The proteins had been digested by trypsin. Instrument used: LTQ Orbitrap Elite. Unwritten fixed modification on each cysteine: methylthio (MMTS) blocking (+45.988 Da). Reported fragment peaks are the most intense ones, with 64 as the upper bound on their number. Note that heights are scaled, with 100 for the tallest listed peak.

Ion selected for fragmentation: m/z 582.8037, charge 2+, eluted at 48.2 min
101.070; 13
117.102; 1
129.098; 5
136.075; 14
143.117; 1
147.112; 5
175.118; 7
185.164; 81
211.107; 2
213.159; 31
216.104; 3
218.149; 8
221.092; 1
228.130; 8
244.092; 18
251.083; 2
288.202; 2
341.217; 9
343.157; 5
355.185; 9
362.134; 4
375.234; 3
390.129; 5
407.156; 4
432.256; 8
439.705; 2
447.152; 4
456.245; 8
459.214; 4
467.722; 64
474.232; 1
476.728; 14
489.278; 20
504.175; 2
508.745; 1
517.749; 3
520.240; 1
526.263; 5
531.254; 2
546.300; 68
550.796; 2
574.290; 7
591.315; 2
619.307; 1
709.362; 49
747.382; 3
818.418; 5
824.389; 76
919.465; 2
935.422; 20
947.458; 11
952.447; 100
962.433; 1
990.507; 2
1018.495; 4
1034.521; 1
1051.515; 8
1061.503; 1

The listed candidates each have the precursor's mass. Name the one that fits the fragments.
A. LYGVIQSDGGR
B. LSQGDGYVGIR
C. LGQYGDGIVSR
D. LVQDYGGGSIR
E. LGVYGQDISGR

(D)

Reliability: 0.99
Peak assignments:
| m/z | ion |
|---|---|
| 101.070 | immonium Q |
| 136.075 | immonium Y |
| 175.118 | y1 |
| 185.164 | a2 |
| 213.159 | b2 |
| 221.092 | internal-YG |
| 244.092 | internal-QD |
| 288.202 | y2 |
| 341.217 | b3 |
| 355.185 | y7++ |
| 375.234 | y3 |
| 407.156 | internal-QDY |
| 432.256 | y4 |
| 456.245 | b4 |
| 467.722 | y9-H2O++ |
| 476.728 | y9++ |
| 489.278 | y5 |
| 517.749 | y10-NH3++ |
| 526.263 | y10++ |
| 546.300 | y6 |
| 574.290 | prec-NH3++ |
| 591.315 | a5 |
| 619.307 | b5 |
| 709.362 | y7 |
| 824.389 | y8 |
| 935.422 | y9-NH3 |
| 952.447 | y9 |
| 1051.515 | y10 |